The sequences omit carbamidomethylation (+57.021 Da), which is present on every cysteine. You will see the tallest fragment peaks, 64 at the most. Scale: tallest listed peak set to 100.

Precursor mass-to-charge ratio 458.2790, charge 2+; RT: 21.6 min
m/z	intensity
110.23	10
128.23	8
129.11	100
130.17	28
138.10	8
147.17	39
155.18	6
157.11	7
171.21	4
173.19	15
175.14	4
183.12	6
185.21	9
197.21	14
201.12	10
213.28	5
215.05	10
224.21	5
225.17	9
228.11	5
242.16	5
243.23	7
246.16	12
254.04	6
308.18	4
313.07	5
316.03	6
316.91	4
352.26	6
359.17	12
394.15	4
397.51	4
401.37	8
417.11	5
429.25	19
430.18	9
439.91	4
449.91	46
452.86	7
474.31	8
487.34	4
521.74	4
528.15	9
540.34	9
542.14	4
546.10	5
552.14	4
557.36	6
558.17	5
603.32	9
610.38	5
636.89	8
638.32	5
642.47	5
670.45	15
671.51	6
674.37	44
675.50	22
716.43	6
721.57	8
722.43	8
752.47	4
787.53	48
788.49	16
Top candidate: KLAEDIVK
Assignment confidence: 99%
Chemical formula: C41H74N10O13; Share of listed intensity explained: 50%; Bond coverage: 7 of 7; Order taken from the database: none
Ion assignments:
110.23	10	none
128.23	8	none
129.11	100	y(1)-18
130.17	28	none
138.10	8	none
147.17	39	y(1)
155.18	6	none
157.11	7	none
171.21	4	none
173.19	15	none
175.14	4	none
183.12	6	none
185.21	9	none
197.21	14	none
201.12	10	none
213.28	5	none
215.05	10	none
224.21	5	b(2)-18
225.17	9	b(2)-17
228.11	5	y(2)-18
242.16	5	b(2)
243.23	7	none
246.16	12	y(2)
254.04	6	none
308.18	4	none
313.07	5	none
316.03	6	none
316.91	4	none
352.26	6	none
359.17	12	y(3)
394.15	4	none
397.51	4	none
401.37	8	none
417.11	5	none
429.25	19	none
430.18	9	none
439.91	4	none
449.91	46	none
452.86	7	none
474.31	8	y(4)
487.34	4	none
521.74	4	none
528.15	9	none
540.34	9	b(5)-17
542.14	4	none
546.10	5	none
552.14	4	none
557.36	6	b(5)
558.17	5	none
603.32	9	y(5)
610.38	5	none
636.89	8	none
638.32	5	none
642.47	5	none
670.45	15	b(6)
671.51	6	b(6) 13C
674.37	44	y(6)
675.50	22	y(6) 13C
716.43	6	none
721.57	8	none
722.43	8	none
752.47	4	b(7)-17
787.53	48	y(7)
788.49	16	y(7) 13C

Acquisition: The sample originates from Methylorubrum extorquens PA1. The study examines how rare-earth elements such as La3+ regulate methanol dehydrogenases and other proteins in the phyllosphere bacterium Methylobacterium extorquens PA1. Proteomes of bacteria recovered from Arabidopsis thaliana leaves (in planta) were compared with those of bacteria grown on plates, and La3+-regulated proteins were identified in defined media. Sample details: strain: PA1; material: bacterial cells; setting: in planta (Arabidopsis thaliana phyllosphere). Peptides were produced with trypsin as the protease. Recorded with HCD fragmentation (instrument: Orbitrap Fusion). MS2 resolution: low (0.5 m/z tolerance).